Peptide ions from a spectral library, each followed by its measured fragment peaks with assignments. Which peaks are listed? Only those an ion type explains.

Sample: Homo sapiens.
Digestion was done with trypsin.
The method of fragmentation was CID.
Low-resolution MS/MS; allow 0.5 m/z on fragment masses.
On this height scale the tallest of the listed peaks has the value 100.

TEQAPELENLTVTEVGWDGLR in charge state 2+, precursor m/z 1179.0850
460.45 <6> <y4>
703.57 <49> <y6>
769.68 <8> <b7>
802.67 <28> <y7>
803.82 <6> <y7 isotope>
880.80 <7> <b8-H2O>
898.66 <6> <b8>
931.71 <17> <y8>
955.84 <9> <y17-H2O++>
964.63 <34> <y17++>
1000.30 <17> <y18++>
1012.65 <5> <b9>
1032.74 <100> <y9>
1033.69 <22> <y9 isotope>
1055.35 <11> <y19-H2O++>
1064.19 <11> <y19++>
1107.79 <7> <b10-H2O>
1108.80 <9> <b10-NH3>
1125.82 <37> <b10>
1126.78 <11> <b10 isotope>
1131.79 <35> <y10>
1132.83 <11> <y10 isotope>
1226.91 <8> <b11>
1232.84 <73> <y11>
1233.75 <19> <y11 isotope>
1307.83 <19> <b12-H2O>
1325.86 <24> <b12>
1327.04 <15> <b12 isotope>
1345.98 <14> <y12>
1346.94 <7> <y12 isotope>
1408.86 <7> <b13-H2O>
1426.92 <11> <b13>
1459.99 <36> <y13>
1461.03 <10> <y13 isotope>
1556.05 <6> <b14>
1589.13 <18> <y14>
1590.15 <11> <y14 isotope>
1637.13 <8> <b15-H2O>
1655.12 <26> <b15>
1656.13 <14> <b15 isotope>
1702.20 <10> <y15>
1703.31 <5> <y15 isotope>
1928.32 <27> <y17>
1929.42 <31> <y17 isotope>
1999.43 <6> <y18>
Match confidence: 0.99